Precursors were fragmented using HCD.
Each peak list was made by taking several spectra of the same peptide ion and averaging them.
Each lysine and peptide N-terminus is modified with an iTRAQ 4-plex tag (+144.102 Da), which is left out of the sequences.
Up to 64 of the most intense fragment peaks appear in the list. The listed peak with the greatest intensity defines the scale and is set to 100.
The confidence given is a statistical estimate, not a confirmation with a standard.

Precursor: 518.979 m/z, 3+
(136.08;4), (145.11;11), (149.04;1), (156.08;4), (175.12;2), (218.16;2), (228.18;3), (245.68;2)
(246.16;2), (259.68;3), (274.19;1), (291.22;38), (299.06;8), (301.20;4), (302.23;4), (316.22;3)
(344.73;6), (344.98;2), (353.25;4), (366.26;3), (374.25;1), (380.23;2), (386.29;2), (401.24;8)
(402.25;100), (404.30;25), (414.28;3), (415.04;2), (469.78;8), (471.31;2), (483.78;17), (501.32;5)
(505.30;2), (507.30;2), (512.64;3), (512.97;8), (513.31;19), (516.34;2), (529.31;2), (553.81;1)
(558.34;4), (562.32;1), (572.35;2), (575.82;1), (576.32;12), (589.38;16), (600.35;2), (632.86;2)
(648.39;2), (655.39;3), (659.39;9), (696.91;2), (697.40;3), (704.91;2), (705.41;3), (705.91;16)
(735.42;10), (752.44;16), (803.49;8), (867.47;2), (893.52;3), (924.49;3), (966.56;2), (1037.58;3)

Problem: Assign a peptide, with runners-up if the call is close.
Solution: TKLGDYANLK (99%)

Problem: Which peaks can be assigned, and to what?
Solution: 402.25 b5^2+ | 291.22 y1 | 404.30 y2 | 513.31 precursor-NH3^3+ | 483.78 b6^2+ | 752.44 y5 | 589.38 y4 | 576.32 b8^2+ | 145.11 tag ion | 735.42 y5-NH3 | 803.49 b5 | 512.97 precursor-H2O^3+ | 344.73 b4^2+ | 558.34 int KLGD | 136.08 immonium Y | 316.22 b3^2+ | 259.68 b2^2+ | 1037.58 b7 | 924.49 y7 | 655.39 y9^2+ | 966.56 b6 | 572.35 y4-NH3 | 386.29 y2-H2O | 218.16 a1 | 246.16 b1 | 867.47 y6 | 632.86 b9^2+ | 274.19 y1-NH3

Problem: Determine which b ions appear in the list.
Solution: b1, b2, b3, b4, b5, b6, b7, b8 and b9.

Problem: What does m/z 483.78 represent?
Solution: m/z 483.78 is assigned as b6^2+, that is, the first 6 residues (TKLGDY), charge 2+.

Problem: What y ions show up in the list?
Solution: y1, y2, y4, y5, y6, y7 and y9.